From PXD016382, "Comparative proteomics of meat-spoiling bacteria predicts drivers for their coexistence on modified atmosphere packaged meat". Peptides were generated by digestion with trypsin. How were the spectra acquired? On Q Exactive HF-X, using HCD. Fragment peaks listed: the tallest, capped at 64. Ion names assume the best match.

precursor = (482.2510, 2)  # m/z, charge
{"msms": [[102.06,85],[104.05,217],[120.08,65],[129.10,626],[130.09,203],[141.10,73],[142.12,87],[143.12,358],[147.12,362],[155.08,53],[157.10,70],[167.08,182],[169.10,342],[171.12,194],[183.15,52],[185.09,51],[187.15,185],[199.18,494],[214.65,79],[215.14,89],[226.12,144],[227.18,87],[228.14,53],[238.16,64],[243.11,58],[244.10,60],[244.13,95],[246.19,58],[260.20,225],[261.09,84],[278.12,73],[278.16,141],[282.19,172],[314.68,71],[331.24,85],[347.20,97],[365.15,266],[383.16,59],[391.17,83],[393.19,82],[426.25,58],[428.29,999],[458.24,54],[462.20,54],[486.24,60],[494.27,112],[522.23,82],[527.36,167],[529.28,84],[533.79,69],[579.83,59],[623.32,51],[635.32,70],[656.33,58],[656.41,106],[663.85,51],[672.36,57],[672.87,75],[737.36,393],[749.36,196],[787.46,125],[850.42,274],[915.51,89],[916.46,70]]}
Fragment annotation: 147.12 y1 | 278.16 y2 | 393.19 y3 | 522.23 y4 | 635.32 y5 | 749.36 y6 | 215.14 b2 | 129.10 y1-H2O | 130.09 y1-NH3 | 187.15 a2 | 102.06 E immonium | 104.05 M immonium
Sequence: LTNLEDMK
Posterior probability: 0.99
Next best: n/a
Modifications: none
Elemental formula: C40H70N10O15S
Calculated mass: 962.4743 Da
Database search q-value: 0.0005
Precursor neutral mass: 962.487 Da
Probably mixed in: VADKNGAMEVPAIK [z=3] - 171.12 b2 | 260.20 y2 | 331.24 y3 | 428.29 y4 | 527.36 y5 | 656.41 y6 | 915.51 y9